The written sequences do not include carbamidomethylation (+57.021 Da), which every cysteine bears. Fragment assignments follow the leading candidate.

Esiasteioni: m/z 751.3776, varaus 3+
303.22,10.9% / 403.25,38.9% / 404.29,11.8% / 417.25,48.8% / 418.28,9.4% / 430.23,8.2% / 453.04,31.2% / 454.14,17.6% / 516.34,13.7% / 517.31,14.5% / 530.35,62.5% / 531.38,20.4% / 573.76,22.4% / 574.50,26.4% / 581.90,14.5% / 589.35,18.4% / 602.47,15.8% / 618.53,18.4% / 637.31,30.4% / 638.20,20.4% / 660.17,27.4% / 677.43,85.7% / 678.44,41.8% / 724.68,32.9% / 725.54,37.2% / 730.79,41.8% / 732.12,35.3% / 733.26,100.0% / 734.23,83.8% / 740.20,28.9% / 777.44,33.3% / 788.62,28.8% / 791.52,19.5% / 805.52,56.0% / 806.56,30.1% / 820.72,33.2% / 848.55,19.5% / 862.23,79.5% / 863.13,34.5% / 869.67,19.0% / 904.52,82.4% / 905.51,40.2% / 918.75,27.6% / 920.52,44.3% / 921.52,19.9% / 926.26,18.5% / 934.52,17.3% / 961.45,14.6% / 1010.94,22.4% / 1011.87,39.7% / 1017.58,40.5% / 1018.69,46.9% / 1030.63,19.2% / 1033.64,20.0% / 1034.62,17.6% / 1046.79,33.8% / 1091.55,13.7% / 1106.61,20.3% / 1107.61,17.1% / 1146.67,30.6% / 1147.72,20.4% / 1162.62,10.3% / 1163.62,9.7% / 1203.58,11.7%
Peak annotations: 961.45 = y8 | 732.12 = y13²⁺ | 788.62 = y14²⁺ +L | 918.75 = y16²⁺ +M(ox)L | 303.22 = b2 +(ac)-EM | 417.25 = b3 +N | 677.43 = b5 +M(ox)L | 725.54 = b13²⁺ | 430.23 = y3-NH3 | 516.34 = y4-H2O | 517.31 = y4-NH3 | 660.17 = b5-NH3 | 418.28 = b3+i | 678.44 = b5+i
Ranked matches:
1) (ac)-EMNM(ox)LLKGTSQASRLSYHK, unlikely
2) KSCSVDDVLSALDHIGHSALK, unlikely
Neutral mass: 2251.111 Da

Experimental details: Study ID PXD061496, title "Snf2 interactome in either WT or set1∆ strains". The sample was obtained from Saccharomyces cerevisiae. Sample details: material: Snf2-GFP affinity purification; extract: GFP nanobody pull-down, in-gel trypsin digest. Protein digestion was performed with trypsin. MS/MS acquired on Orbitrap Fusion. The fragment scans are low resolution (about ±0.5 m/z).